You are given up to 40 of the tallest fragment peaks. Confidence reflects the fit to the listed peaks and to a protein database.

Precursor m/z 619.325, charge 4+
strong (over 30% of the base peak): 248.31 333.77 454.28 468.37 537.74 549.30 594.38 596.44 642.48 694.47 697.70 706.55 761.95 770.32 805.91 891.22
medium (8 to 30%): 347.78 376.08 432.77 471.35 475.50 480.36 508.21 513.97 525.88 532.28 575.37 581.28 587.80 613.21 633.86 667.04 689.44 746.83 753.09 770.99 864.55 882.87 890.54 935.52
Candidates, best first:
1) [+229.1629]-YSTIGLAQQWDQLHQLGMR (confidence 0.99)
Modifications: a TMT 6/10/11-plex tag on the N-terminus; Monoisotopic mass: 2473.2739 Da; Share of listed intensity explained: 61%; Species: Mus musculus; Observed mass: 2473.271 Da; Residues the ladder does not order: Y1-S2, Q12-R19
Labelled peaks:
549.30	y9²⁺
642.48	y10²⁺
706.55	y11²⁺
471.35	y11³⁺
770.32	y12²⁺
513.97	y12³⁺
805.91	y13²⁺
537.74	y13³⁺
575.37	y14³⁺
891.22	y15²⁺
594.38	y15³⁺
480.36	b2
581.28	b3
694.47	b4
864.55	b6
935.52	b7
596.44	b9²⁺
689.44	b10²⁺
746.83	b11²⁺

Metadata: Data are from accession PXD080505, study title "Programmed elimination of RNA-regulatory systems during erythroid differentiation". The study's record names Homo sapiens and Mus musculus. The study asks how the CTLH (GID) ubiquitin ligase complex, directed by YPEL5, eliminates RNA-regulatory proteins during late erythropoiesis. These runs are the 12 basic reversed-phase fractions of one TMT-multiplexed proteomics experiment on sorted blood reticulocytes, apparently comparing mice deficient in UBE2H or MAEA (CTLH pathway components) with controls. Sample conditions: material: sorted blood reticulocytes; method: TMT multiplexed, SPS-MS3 with FAIMS; fraction: BPRP fraction 04. Protease used: trypsin. Fragmentation type: CID. MS2 resolution: low (0.5 m/z tolerance).